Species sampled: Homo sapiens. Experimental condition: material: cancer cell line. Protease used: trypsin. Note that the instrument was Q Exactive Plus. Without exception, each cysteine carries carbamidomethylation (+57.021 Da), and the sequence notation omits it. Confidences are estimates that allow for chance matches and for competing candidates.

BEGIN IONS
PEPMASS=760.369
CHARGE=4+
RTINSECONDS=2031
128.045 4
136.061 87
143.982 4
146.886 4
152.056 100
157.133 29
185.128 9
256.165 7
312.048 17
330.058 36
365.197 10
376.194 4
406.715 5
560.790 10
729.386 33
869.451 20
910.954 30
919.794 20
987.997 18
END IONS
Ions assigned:
y7: 729.386
y7^2: 365.197
b2 +AL: 185.128
b3 +A: 256.165
b19^2: 910.954
b21^2 +PG: 987.997
y8-H3PO4^2: 406.715
y9-H3PO4: 869.451
y12-H3PO4^2: 560.790
a2: 157.133
Leading candidate: ALAAGADSPKTEEARPSPAPGPGT(ph)PTGTPTR, 60% / anything else, 40%